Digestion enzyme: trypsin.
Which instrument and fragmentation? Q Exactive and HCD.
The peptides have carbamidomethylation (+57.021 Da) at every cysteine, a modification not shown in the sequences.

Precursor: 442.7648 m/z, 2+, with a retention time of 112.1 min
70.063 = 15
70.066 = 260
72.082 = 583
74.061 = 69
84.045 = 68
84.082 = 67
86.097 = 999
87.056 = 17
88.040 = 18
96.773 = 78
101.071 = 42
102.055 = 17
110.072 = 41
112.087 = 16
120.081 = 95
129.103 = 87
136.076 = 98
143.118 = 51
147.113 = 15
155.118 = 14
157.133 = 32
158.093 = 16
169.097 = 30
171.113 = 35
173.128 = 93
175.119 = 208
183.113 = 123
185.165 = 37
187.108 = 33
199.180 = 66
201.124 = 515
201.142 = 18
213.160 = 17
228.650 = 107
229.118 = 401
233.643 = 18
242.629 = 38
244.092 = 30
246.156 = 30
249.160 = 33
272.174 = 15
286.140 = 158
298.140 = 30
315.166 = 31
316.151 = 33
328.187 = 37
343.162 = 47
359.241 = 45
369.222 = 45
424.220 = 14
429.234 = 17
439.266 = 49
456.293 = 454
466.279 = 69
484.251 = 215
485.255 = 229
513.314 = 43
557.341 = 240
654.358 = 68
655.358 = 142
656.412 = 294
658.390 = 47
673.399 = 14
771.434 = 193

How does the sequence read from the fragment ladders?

Precursor (2+) at m/z 442.7648: neutral mass 883.515 Da.

y series, read from the C-terminus, beginning at water plus a proton (19.018):
y1 175.119: +156.101 = R
y3 359.241: +184.122 = a gap that could be A + L/I
y4 456.293: +97.052 = P
y5 557.341: +101.048 = T
y6 656.412: +99.071 = V
y7 771.434: +115.022 = D
Between the last y ion and the whole peptide (MH+): 113.09 = L/I

The b series is read from the N-terminus and starts from a proton (1.007):
b2 229.118: +228.111 = a gap that could be D + L/I, or E + V, or M + P
b3 328.187: +99.069 = V
b4 429.234: +101.047 = T

What the steps support is LDVTP[gap 184.122]R; they leave the rest open. Leu and Ile weigh the same, so both are written L.

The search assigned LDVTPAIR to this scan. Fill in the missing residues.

AI weighs 184.121, for the gap of 184.122.
The peptide's calculated mass is 883.513 Da.

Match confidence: 0.99
Labelled peaks:
175.12,y1
359.24,y3
456.29,y4
228.65,y4++
557.34,y5
656.41,y6
771.43,y7
229.12,b2
328.19,b3
429.23,b4
158.09,y1-NH3
439.27,y4-NH3
201.12,a2
169.10,int. PA
298.14,int. DVT-H2O
316.15,int. DVT
70.07,Imm-P
72.08,Imm-V
74.06,Imm-T
86.10,Imm-L/I
88.04,Imm-D
112.09,Imm-R-NH3